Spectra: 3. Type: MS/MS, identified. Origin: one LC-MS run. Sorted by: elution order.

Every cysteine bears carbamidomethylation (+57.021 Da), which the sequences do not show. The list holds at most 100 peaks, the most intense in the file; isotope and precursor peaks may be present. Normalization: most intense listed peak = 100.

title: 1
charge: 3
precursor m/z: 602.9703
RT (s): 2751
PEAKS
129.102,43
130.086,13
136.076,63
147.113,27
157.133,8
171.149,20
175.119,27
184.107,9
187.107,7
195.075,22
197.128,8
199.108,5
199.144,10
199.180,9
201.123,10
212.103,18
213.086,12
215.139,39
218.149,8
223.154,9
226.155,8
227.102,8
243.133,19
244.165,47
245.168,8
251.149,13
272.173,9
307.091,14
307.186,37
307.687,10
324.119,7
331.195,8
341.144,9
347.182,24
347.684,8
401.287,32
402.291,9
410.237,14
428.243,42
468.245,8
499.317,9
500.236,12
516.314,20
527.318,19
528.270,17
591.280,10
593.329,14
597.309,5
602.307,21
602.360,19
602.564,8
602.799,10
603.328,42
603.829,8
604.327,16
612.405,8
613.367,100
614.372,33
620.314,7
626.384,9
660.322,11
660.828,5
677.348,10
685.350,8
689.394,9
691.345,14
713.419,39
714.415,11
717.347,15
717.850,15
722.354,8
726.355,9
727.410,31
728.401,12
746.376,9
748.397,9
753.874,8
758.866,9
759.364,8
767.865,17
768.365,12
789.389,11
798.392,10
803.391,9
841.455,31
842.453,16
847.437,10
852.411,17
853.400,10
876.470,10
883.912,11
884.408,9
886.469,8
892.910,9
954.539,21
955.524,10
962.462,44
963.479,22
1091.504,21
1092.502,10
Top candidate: NPEINHM(ox)LNNPDLLR picked at isotope +1
Estimated confidence: firm
Explained peaks: 613.367 is y5; 307.186 is y5++; 614.372 is y5 M+1; 401.287 is y3; 727.410 is y6; 841.455 is y7; 175.119 is y1; 195.075 is b2-NH3; 954.539 is y8; 516.314 is y4; 212.103 is b2; 842.453 is y7 M+1; 789.389 is y13-NH3++; 307.687 is y5++ M+1; 402.291 is y3 M+1; 341.144 is b3; 184.107 is a2; 324.119 is b3-NH3

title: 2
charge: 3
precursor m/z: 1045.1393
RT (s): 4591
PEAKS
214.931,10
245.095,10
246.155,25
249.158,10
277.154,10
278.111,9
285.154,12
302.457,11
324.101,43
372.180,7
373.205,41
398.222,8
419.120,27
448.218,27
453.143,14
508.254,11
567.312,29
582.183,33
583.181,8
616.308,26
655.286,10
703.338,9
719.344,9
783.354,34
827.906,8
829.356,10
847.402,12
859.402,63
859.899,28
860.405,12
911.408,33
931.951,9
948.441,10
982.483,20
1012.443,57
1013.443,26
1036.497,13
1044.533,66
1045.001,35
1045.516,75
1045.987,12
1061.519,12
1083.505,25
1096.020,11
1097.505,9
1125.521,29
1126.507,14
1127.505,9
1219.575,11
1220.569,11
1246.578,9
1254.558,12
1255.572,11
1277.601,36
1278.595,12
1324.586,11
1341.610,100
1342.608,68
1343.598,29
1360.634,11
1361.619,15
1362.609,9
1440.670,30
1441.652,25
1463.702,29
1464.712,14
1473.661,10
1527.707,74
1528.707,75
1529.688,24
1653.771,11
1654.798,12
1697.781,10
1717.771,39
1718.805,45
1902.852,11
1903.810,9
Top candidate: YCEEITFSSIGQPM(ox)LNYTAQSWHPEK picked at isotope +1
Estimated confidence: good
Explained peaks: 859.402 is y14++; 324.101 is b2; 373.205 is y3; 1717.771 is y14; 582.183 is b4; 859.899 is y14++ M+1; 419.120 is int CEE; 1083.505 is y9; 982.483 is y8; 453.143 is b3; 860.405 is y14++ M+2; 1219.575 is y21++; 1360.634 is y11; 1902.852 is y16; 1246.578 is y10; 583.181 is b4 M+1

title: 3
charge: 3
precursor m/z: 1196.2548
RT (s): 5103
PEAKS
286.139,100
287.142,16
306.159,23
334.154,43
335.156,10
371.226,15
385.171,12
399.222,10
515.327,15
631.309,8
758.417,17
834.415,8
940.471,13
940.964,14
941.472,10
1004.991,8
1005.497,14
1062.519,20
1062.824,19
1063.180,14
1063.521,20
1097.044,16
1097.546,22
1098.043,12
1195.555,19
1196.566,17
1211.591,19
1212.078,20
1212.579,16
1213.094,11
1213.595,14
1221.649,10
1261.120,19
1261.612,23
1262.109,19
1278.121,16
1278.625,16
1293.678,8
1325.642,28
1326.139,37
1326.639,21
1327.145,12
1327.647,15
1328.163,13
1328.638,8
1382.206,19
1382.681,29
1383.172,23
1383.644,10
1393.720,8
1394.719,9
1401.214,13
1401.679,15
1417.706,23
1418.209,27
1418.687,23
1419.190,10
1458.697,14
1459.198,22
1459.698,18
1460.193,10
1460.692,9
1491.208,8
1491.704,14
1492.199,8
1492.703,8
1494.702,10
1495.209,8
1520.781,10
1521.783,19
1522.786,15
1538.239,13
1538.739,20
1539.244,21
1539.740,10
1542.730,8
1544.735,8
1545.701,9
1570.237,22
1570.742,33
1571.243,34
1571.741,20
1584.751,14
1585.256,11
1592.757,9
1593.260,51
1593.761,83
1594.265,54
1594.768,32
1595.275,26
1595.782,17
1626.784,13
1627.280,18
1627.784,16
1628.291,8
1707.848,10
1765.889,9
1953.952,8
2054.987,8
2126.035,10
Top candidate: FWLGTM(ox)ALEVNDAIEPDRGTFYAVDQDLNLR picked at isotope +1
Estimated confidence: firm
Explained peaks: 286.139 is int AVD; 1593.761 is b28++ M+2; 1594.265 is b28++ M+3; 1593.260 is b28++ M+1; 334.154 is b2; 1326.139 is y23++ M+1; 1571.243 is y28++ M+2; 1570.742 is y28++ M+1; 1325.642 is y23++; 1418.209 is y25++ M+1; 1261.612 is y22++ M+1; 306.159 is a2; 1417.706 is y25++; 1570.237 is y28++; 1097.546 is y19++ M+1; 1326.639 is y23++ M+2; 1539.244 is y28-CH4SO++ M+2; 1571.741 is y28++ M+3; 1538.739 is y28-CH4SO++ M+1; 1262.109 is y22++ M+2; 1382.206 is y24++; 1211.591 is y21++; 1261.120 is y22++; 1627.280 is y29++ M+1; 758.417 is y6; 287.142 is int AVD M+1; 1627.784 is y29++ M+2; 1097.044 is y19++; 515.327 is y4; 1491.704 is y26++ M+1; 1005.497 is y17++ M+1; 940.471 is y16++; 1626.784 is y29++; 1538.239 is y28-CH4SO++; 1098.043 is y19++ M+2; 1327.145 is y23++ M+3; 335.156 is b2 M+1; 1539.740 is y28-CH4SO++ M+3; 1592.757 is b28++; 1492.199 is y26++ M+2; 1628.291 is y29++ M+3; 1004.991 is y17++; 1491.208 is y26++; 1492.703 is y26++ M+3; 834.415 is y14++

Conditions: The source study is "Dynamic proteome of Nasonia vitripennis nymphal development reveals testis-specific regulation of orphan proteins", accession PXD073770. organism=Nasonia vitripennis. The protease here was trypsin. The data come from Q Exactive HF.